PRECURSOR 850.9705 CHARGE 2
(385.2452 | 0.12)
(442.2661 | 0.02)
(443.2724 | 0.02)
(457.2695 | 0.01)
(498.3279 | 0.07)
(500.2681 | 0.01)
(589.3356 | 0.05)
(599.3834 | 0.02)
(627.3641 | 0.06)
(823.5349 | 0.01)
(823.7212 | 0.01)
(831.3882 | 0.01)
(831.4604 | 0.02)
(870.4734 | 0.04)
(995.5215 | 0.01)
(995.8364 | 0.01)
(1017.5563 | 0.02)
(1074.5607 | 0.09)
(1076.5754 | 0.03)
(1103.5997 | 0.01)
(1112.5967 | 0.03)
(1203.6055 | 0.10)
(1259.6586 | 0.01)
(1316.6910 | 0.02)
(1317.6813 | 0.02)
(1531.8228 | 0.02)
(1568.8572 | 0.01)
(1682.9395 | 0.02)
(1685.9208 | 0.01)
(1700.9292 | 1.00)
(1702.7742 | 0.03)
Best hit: IGK[hydroxyisobutyryl]LEGWELFPTPK (confidence 85%); something unlisted (confidence 15%)
Modifications: hydroxyisobutyrylation on K3; Monoisotopic mass: 1699.9185 Da; Precursor error: +4.7 ppm; From protein: NADH dehydrogenase [ubiquinone] 1 alpha subcomplex subunit 11 (Ndufa11, Q9D8B4); Protein positions: 127-140; Taxon: Mus musculus; Residues the ladder does not order: I1-K3, G6-W7, E8-L9, P11-K14
Fragment assignments: 385.2452 b3 | 442.2661 y4 | 457.2695 K[hydroxyisobutyryl]LE internal | 498.3279 b4 | 589.3356 y5 | 831.4604 y7 | 870.4734 b7 | 1074.5607 y9 | 1112.5967 b9 | 1203.6055 y10 | 1259.6586 b10 | 1316.6910 y11 | 1700.9292 precursor

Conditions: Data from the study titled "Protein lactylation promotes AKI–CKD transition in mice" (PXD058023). This one is from Mus musculus. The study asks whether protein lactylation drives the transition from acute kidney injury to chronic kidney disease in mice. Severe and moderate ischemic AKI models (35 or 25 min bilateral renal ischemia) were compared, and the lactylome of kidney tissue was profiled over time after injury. Experimental condition: material: kidney. Protease used: trypsin. MS/MS acquired on timsTOF Pro. Fragments with a clear isotope pattern were recalculated as singly charged ions.